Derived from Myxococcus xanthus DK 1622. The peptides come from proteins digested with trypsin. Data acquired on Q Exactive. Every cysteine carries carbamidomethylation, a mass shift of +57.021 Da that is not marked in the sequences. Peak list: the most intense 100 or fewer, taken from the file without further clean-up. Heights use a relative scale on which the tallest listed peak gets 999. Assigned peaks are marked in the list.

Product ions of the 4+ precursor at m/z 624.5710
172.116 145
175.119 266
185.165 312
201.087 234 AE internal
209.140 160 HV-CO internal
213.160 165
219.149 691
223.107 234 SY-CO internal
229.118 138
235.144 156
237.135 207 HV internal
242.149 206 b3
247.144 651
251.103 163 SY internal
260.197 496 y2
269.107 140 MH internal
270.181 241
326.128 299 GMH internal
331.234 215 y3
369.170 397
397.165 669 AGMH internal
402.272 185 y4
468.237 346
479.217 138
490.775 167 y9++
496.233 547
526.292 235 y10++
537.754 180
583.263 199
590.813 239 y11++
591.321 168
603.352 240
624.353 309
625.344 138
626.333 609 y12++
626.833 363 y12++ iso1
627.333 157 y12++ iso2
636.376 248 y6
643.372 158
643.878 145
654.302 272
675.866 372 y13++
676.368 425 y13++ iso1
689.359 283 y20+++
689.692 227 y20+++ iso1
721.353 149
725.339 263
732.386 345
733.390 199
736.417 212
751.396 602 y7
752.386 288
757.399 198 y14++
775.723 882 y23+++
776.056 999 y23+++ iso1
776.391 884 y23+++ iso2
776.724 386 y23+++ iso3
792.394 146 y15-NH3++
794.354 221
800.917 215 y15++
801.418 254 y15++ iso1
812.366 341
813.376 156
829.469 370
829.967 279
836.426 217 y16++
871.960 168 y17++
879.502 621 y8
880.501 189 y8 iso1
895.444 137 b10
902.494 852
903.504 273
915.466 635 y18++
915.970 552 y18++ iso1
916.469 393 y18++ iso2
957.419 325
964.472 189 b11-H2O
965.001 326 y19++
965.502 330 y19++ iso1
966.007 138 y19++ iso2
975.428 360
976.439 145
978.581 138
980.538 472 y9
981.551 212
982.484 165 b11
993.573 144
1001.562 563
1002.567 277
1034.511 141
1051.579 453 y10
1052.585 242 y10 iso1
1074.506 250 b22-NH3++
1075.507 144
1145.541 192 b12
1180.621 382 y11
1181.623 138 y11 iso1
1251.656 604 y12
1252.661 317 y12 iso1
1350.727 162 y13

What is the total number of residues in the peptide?
Peptide length = 25 residues.

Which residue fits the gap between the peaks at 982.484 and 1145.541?
The observed gap, 163.057, agrees with the residue mass of tyrosine (Y), 163.063.

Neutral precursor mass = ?
2494.255 Da [(m/z − 1.00728) × 4].

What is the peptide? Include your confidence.
GIAGMHVSAASYVAEATKDYAAALK 99%

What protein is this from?
DUF2911 domain-containing protein (MXAN_6196, Q1CZ46), residues 196 to 220.

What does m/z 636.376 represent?
m/z 636.376 represents y6, namely the last 6 residues (YAAALK), charge 1+.

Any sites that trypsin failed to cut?
n = 1; after K18.

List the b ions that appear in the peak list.
b3, b10, b11 and b12.